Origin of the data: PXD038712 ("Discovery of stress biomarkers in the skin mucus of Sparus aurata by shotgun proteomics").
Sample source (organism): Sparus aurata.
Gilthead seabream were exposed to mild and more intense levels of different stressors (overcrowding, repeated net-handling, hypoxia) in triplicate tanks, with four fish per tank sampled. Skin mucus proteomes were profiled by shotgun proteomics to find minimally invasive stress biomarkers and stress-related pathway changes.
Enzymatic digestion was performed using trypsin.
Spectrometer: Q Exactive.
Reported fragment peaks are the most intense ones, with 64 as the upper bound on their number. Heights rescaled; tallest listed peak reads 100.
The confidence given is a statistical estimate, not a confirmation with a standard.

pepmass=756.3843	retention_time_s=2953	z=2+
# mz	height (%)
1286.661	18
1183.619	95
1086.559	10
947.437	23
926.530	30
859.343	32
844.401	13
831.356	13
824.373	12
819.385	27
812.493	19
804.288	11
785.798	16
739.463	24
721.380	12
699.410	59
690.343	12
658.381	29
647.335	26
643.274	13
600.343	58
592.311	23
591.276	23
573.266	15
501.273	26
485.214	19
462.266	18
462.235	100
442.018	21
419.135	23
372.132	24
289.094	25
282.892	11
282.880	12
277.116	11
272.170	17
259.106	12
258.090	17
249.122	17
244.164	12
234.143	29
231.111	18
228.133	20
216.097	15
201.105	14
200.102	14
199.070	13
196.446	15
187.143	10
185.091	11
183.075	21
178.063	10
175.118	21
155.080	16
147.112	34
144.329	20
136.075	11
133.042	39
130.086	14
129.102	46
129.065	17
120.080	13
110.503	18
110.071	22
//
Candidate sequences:
- EAQPC(+57.02)NIVVTQPR: 99%
Elemental formula: C63H106N20O21S
Calculated monoisotopic mass: 1510.7562 Da
Precursor mass error: -1.4 ppm
Backbone bonds with an ion: 9 of 12
Protein's organism: Sparus aurata
Precursor neutral mass: 1510.754 Da
Annotation: 175.118 is y1, 272.170 is y2, 501.273 is y4, 600.343 is y5, 699.410 is y6, 812.493 is y7, 926.530 is y8, 1086.559 is y9, 1183.619 is y10, 592.311 is y10(2+), 647.335 is y11-H2O(2+), 183.075 is b2-H2O, 372.132 is int PC(+57.02)N, 485.214 is int PC(+57.02)NI, 133.042 is Imm-C(cam)
Another precursor seems to contribute: EFC(+57.02)QQEVEPMSK/2 at m/z 756.33, with 147.112 is y1, 234.143 is y2, 277.116 is b2, 462.235 is y4, 591.276 is y5, 690.343 is y6, 819.385 is y7, 947.437 is y8